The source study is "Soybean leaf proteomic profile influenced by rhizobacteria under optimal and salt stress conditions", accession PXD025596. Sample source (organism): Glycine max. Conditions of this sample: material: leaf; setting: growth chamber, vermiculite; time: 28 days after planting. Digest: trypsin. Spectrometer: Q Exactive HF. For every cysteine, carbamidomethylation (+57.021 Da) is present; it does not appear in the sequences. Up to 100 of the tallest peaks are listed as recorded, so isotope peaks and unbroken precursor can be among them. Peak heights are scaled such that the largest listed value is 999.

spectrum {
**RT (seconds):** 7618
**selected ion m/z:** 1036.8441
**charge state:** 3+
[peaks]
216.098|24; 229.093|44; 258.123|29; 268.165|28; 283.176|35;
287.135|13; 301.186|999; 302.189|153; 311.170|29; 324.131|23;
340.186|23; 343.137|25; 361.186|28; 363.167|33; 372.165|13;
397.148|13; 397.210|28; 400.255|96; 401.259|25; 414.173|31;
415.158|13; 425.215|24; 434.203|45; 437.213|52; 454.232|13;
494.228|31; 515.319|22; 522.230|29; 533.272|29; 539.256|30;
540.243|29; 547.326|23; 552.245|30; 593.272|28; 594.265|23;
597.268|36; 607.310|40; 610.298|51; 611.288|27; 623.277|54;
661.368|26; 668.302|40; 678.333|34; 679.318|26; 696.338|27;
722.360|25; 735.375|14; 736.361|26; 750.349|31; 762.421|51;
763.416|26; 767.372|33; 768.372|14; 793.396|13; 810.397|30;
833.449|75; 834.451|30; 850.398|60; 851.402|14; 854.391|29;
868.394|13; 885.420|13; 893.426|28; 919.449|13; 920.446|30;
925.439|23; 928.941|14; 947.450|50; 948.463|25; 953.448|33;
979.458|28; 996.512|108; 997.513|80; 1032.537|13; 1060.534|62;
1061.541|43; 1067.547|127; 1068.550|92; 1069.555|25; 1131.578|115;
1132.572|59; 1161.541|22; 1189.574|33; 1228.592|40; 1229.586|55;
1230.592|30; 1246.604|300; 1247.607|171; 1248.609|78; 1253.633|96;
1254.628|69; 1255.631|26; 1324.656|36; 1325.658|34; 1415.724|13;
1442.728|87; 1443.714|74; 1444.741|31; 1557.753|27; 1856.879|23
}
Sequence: GPLENLADHLADPVNNNAWAYATNFVPGK, 99%
Modified residues: none
Mass error: +0.1 ppm
Intensity explained: 77%
Bond coverage: 18 of 28
Peak identities:
216.098	internal TN
229.093	internal NN
258.123	internal AW
268.165	b3
283.176	y3-18
287.135	internal ATN
301.186	y3
302.189	y3 M+1
311.170	internal PVN
324.131	internal ADH
340.186	internal PLE
343.137	internal NNN
361.186	internal NFV
363.167	internal TNF
372.165	internal NAW
397.210	b4
400.255	y4
401.259	y4 M+1
414.173	internal NNNA
425.215	internal PVNN
434.203	internal ATNF
437.213	internal LADH
454.232	internal PLEN
494.228	b5-17
539.256	internal PVNNN
547.326	y5
607.310	b6-17
610.298	internal PVNNNA
661.368	y6
762.421	y7
810.397	b8
833.449	y8
834.451	y8 M+1
919.449	b18-18^2
947.450	b9
996.512	y9
997.513	y9 M+1
1060.534	b10
1061.541	b10 M+1
1067.547	y10
1068.550	y10 M+1
1069.555	y10 M+2
1131.578	b11
1132.572	b11 M+1
1228.592	b12-18
1229.586	b12-17
1230.592	b12-17 M+1
1246.604	b12
1247.607	b12 M+1
1248.609	b12 M+2
1253.633	y11
1254.628	y11 M+1
1255.631	y11 M+2
1324.656	y12
1325.658	y12 M+1
1442.728	b14